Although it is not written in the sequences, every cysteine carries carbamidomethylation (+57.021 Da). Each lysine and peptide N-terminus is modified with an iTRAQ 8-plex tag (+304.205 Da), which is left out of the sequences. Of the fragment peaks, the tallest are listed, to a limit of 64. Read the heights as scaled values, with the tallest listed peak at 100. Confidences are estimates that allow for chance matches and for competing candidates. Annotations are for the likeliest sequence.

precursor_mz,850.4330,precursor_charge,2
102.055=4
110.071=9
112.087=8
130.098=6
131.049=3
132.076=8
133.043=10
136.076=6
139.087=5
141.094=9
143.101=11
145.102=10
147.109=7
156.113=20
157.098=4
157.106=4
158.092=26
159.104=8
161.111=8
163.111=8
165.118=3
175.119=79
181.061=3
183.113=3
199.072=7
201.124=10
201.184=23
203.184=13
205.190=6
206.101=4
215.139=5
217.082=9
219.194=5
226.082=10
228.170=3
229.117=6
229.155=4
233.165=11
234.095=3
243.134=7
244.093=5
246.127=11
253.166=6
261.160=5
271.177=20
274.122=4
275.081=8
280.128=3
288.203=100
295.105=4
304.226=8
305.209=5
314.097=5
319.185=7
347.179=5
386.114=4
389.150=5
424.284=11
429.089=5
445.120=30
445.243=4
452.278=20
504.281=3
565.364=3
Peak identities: 102.055 -> E immonium; 112.087 -> R-NH3 immonium; 133.043 -> C(cam) immonium; 157.106 -> y1-H2O+; 158.092 -> y1-NH3+; 175.119 -> y1+; 271.177 -> y2-NH3+; 288.203 -> y2+; 305.209 -> tag ion; 389.150 -> int CLD; 424.284 -> a1+; 452.278 -> b1+; 504.281 -> y4+; 565.364 -> b2+
Top candidate: FLENCLDTDLR 0.99
Modifications: only the fixed ones
Chemical formula: C66[13C]7H118N19[15N]O24S
Bond coverage: 5 of 10
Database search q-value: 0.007
Neutral mass: 1698.851 Da

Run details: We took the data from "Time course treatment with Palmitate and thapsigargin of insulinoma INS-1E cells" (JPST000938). Species: Rattus rattus. Experimental condition: material: INS-1E insulinoma cells; strain: INS-1E. Enzyme: trypsin. The mass spectrometer used was LTQ Orbitrap Velos, with HCD as the fragmentation method.